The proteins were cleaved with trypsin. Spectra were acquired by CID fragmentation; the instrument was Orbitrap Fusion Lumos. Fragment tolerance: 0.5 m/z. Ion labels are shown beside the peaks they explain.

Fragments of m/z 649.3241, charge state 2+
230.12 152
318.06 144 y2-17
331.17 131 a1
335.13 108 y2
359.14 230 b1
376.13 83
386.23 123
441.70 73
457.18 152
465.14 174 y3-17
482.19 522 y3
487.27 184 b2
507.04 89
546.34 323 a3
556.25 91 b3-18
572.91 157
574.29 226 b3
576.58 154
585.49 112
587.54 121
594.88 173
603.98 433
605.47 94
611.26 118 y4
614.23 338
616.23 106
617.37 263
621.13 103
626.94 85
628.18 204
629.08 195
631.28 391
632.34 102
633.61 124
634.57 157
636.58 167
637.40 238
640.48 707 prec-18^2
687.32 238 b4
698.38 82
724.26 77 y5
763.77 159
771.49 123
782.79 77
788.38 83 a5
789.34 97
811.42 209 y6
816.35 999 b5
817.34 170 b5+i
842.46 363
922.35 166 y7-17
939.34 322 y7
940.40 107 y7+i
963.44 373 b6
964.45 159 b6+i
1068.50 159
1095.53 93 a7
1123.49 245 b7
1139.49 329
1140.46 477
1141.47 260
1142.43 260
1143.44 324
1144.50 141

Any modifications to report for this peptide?
Yes; a TMT 6/10/11-plex tag on the N-terminus and carbamidomethylation on C7.

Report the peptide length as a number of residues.
8 residues in total.

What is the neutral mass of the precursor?
1296.634 Da, calculated as (m/z − 1.00728) × 2.

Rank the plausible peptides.
[TMT6plex]-EQSLEFC[Carbamidomethyl]R (firm)